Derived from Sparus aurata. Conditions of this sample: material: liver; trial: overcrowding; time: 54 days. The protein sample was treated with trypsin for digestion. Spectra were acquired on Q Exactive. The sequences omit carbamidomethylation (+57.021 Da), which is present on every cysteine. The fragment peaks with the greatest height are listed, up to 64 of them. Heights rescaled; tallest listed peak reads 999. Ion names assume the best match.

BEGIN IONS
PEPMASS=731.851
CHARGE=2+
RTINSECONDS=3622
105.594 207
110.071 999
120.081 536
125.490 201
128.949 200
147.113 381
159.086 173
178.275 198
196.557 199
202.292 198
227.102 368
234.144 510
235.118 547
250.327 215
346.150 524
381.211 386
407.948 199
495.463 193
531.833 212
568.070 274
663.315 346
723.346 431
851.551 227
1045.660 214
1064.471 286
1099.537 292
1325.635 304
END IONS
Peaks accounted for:
  110.071 Imm-H
  120.081 Imm-F
  147.113 y1
  227.102 int PE
  234.144 y2
  235.118 b2
  346.150 b3-H2O
  381.211 y3
  663.315 y12++
  1064.471 b10-H2O
  1099.537 y10
  1325.635 y12
Proposed peptides:
1) HPEASVNFAEFSK	99%
Modifications: none
Chemical formula: C66H95N17O21
Backbone bonds with an ion: 6 of 12
Measured neutral mass: 1461.687 Da